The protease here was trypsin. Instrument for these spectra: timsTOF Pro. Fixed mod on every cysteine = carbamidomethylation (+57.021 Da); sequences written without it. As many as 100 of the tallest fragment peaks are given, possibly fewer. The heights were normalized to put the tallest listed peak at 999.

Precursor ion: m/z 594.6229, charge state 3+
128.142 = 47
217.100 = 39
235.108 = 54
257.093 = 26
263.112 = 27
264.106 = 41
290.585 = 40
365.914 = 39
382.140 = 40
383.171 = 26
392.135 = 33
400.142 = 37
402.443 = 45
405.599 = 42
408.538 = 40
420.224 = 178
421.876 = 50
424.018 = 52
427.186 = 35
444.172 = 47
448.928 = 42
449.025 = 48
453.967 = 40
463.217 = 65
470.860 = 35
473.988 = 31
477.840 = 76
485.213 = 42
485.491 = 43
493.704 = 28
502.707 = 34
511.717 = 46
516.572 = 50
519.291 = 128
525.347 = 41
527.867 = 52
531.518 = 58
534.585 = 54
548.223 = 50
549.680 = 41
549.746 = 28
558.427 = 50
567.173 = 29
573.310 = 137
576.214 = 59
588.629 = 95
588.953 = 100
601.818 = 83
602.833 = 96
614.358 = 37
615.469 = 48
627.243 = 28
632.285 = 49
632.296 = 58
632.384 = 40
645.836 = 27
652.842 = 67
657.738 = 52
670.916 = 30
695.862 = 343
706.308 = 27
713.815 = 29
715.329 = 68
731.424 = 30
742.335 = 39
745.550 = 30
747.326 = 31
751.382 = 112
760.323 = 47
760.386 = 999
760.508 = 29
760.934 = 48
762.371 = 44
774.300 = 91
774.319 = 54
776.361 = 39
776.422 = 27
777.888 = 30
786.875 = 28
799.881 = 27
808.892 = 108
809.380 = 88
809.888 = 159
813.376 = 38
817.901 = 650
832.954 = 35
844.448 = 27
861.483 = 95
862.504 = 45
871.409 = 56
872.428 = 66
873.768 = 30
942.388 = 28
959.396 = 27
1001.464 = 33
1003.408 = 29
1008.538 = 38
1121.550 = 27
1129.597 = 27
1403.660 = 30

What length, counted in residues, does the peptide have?
The peptide has 15 residues.

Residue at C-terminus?
Lysine [K].

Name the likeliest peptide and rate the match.
FDESTGHFTQLVWSK
ID confidence: 0.99

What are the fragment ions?
235.108 [a2+] | 420.224 [y3+] | 502.707 [b9-H2O++] | 511.717 [b9++] | 519.291 [y4+] | 573.310 [y9++] | 588.629 [prec-H2O+++] | 588.953 [prec-NH3+++] | 601.818 [y10++] | 614.358 [y5-H2O+] | 632.285 [b11++] | 632.384 [y5+] | 695.862 [y12++] | 751.382 [y13-H2O++] | 760.386 [y13++] | 774.300 [b7+] | 808.892 [y14-H2O++] | 809.380 [b14-H2O++] | 809.888 [b14-H2O++ iso1] | 817.901 [y14++] | 844.448 [y7-NH3+] | 861.483 [y7+] | 1008.538 [y8+]

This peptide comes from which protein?
SCP domain-containing protein (JL09_g5552, A0A099NR84, Pichia kudriavzevii), residues 276 to 290.

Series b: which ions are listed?
b7, b9 and b11.

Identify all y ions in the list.
y3, y4, y5, y7, y8, y9, y10, y12, y13 and y14.